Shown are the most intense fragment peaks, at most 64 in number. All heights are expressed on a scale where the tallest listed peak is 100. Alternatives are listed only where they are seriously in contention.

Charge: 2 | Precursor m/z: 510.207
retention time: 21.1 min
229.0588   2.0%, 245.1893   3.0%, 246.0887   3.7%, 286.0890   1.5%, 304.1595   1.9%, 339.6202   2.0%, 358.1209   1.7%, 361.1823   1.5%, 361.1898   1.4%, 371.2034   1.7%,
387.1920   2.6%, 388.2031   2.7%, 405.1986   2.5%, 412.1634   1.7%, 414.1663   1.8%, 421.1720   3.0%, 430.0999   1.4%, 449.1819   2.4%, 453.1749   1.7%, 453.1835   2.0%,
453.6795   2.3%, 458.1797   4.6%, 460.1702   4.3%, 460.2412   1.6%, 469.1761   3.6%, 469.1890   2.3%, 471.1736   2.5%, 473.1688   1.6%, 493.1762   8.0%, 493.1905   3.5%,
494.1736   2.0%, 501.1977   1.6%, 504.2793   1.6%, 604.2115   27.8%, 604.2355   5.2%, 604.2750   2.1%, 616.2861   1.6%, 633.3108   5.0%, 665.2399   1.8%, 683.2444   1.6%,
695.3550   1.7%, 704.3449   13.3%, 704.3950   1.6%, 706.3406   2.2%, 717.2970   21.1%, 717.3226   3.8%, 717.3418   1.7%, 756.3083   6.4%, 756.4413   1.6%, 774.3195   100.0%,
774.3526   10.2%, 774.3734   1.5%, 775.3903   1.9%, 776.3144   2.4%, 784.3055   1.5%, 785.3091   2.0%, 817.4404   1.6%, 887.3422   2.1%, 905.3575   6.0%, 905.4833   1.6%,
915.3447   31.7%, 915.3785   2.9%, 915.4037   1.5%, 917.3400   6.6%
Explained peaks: b2 at 246.09; b3-NH3 at 286.09; y2 at 304.16; y3 at 361.18; int Y(ph)GE at 430.10; y7++ at 453.18; parent-H2O++ at 501.20; y4 at 604.21; y5 at 717.30; y6-H2O at 756.31; y6 at 774.32; y7-H2O at 887.34; y7 at 905.36
Sequence: NMGLY(ph)GER [0.99]
Modifications: phosphorylation on Y5
Matched intensity: 50%
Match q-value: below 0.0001
Protein match: Aspartate aminotransferase, mitochondrial (GOT2, P00505)
Protein positions: 280-287
Organism: Homo sapiens
Neutral mass: 1018.399 Da
Order taken from the database: E7-R8

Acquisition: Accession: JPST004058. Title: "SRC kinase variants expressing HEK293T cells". Sample species: Homo sapiens. The sample: strain: HEK293T; material: cell lysate; extract: TiO2 phosphopeptide enrichment. Proteins were subjected to digestion with trypsin.